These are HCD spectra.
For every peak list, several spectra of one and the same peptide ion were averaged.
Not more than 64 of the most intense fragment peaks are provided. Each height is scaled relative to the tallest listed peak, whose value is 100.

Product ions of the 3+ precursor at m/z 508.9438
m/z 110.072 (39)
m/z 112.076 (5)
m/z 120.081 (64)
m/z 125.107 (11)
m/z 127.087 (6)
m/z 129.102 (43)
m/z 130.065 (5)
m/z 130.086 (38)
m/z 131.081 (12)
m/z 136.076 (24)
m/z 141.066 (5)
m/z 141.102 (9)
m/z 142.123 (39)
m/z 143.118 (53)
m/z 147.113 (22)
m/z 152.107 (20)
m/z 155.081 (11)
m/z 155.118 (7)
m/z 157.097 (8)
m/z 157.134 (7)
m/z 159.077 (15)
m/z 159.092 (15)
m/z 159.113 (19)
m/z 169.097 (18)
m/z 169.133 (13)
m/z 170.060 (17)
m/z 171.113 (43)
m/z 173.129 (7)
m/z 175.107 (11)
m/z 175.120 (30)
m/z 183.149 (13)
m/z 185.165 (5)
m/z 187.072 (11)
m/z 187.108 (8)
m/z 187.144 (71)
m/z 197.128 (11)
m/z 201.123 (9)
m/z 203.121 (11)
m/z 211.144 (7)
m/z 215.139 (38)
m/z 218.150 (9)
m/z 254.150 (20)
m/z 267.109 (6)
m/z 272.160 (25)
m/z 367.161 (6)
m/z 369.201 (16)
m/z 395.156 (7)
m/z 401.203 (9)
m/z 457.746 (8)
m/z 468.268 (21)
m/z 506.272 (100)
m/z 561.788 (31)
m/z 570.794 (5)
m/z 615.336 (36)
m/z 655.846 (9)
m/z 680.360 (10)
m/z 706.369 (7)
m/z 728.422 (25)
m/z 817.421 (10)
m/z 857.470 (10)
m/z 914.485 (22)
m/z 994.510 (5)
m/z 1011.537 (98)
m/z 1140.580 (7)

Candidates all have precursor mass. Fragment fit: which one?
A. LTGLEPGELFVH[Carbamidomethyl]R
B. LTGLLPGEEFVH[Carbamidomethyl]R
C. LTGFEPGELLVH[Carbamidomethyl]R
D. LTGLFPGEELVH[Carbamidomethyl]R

A fits best.

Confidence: very strong, 99%
Assignments:
175.120,y1 +R
369.201,y2 +H[Carbamidomethyl]
468.268,y3 +V
615.336,y4 +F
728.422,y5 +L
857.470,y6 +E
914.485,y7 +G
457.746,y7++
1011.537,y8 +P
506.272,y8++
1140.580,y9 +E
570.794,y9++
655.846,y11++ +GL
706.369,y12++ +T
215.139,b2 +LT
272.160,b3 +G
994.510,y8-NH3
561.788,y9-H2O++
197.128,b2-H2O
254.150,b3-H2O
187.144,a2
127.087,int(PG-CO)
131.081,int(TG-CO)
141.066,int(TG-H2O)
143.118,int(GL-CO)
155.081,int(PG)
159.077,int(TG)
171.113,int(GL)
187.072,int(GE)
401.203,int(TGLE)
110.072,Imm-H
120.081,Imm-F